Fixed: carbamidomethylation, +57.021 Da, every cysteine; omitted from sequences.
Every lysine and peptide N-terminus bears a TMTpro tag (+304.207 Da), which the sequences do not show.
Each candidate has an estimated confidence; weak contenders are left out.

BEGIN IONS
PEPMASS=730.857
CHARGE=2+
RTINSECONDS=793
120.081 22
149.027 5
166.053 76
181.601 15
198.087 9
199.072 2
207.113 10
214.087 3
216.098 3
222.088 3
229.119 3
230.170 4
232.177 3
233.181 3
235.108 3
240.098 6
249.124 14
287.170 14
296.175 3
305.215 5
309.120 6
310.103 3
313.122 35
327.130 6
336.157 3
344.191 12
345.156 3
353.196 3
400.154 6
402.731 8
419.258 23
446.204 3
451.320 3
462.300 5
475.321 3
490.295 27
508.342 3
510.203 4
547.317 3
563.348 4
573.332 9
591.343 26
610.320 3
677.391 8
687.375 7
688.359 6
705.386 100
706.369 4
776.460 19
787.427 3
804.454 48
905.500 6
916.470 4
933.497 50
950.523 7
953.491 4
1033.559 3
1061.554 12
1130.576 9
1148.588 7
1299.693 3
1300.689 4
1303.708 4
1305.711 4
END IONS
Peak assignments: 166.053 y1, 313.122 y2, 400.154 y3, 419.258 b1, 490.295 b2, 591.343 b3, 705.386 b4, 804.454 b5, 933.497 b6, 1061.554 b7, 1148.588 b8, 249.124 y2-CH4SO, 336.157 y3-CH4SO, 510.203 y4-H2O, 573.332 b3-H2O, 687.375 b4-H2O, 688.359 b4-NH3, 787.427 b5-NH3, 916.470 b6-NH3, 1130.576 b8-H2O, 462.300 a2, 563.348 a3, 677.391 a4, 776.460 a5, 905.500 a6, 1033.559 a7, 198.087 int(TN-H2O), 207.113 int(SF-CO), 216.098 int(TN), 229.119 int(VE), 235.108 int(SF), 120.081 immonium F, 305.215 intact tag
Proposed peptide: NATNVEQSFM(ox) (very high)
Calculated mass: 1459.6938 Da
Specificity: one end was not made by the enzyme

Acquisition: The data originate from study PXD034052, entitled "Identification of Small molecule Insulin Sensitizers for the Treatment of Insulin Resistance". Sample source (organism): Mus musculus. The peptides result from digestion with trypsin. The spectra come from Orbitrap Eclipse, and fragmentation was by HCD.